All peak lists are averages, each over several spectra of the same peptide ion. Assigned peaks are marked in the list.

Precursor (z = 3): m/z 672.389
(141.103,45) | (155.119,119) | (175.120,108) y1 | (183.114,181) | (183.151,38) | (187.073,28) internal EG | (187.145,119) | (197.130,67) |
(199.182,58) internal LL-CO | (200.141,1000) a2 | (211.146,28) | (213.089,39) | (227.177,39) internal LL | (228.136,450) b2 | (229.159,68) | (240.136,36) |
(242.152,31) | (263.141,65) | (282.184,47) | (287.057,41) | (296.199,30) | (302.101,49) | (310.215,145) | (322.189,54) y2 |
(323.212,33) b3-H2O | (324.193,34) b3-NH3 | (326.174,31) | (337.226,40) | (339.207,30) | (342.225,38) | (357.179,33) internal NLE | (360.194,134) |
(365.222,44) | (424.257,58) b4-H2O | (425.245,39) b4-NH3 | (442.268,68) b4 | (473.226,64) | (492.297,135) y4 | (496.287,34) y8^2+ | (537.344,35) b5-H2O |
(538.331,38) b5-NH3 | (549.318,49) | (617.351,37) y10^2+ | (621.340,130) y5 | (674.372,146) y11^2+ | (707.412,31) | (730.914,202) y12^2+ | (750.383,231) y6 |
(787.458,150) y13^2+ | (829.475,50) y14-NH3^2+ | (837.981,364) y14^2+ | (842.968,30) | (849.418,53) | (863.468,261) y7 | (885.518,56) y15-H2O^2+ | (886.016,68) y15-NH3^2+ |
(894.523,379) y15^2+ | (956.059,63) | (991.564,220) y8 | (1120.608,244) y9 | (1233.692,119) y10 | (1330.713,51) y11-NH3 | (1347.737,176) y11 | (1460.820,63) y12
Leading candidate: NLLTLLNLEKIEEGLFR, probability 99%
PTMs: none
Theoretical neutral mass: 2014.1463 Da
Share of listed intensity explained: 75%
Backbone bonds with an ion: 14 of 16
Source protein: Acyl-CoA thioesterase 2 (tesB, P0AGG2)
Location: 7-23
Protein's organism: Escherichia coli
Residues the ladder does not order: N1-L2, G14-L15

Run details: The sample derives from Escherichia coli. Precursors were fragmented using HCD.